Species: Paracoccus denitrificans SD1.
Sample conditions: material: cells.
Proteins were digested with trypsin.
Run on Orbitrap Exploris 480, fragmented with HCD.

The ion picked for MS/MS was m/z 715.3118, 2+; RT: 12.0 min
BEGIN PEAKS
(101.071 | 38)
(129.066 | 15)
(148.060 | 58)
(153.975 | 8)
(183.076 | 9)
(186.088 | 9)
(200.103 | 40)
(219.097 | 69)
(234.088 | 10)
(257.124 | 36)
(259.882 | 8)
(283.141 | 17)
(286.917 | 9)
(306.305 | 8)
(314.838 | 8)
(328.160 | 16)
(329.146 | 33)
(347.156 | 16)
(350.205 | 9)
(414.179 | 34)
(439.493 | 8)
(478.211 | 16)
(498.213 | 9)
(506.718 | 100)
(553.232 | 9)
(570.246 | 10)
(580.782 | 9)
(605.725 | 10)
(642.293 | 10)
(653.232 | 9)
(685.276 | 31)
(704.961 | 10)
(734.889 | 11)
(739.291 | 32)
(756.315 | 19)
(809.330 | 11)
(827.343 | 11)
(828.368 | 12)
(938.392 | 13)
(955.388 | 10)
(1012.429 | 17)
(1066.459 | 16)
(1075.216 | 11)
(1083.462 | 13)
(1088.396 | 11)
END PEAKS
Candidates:
#1 PANTGEDAAQGAQAE	99%
Mods: none
Mass error: -1.9 ppm
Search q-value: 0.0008
Organism: Paracoccus denitrificans
Neutral mass: 1428.609 Da
Annotated peaks: 219.10 (y2), 148.06 (y1), 200.10 (internal AQ), 101.07 (imm Q), 257.12 (internal AQG), 329.15 (y3-H2O), 739.29 (b8-NH3), 685.28 (b7), 756.32 (b8), 283.14 (b3), 1012.43 (b11), 328.16 (internal AAQG), 347.16 (y3), 1066.46 (b12-NH3), 129.07 (internal GA), 938.39 (b10-NH3), 1083.46 (b12), 827.34 (b9), 809.33 (b9-H2O), 570.25 (b6), 553.23 (b6-NH3), 186.09 (internal AN)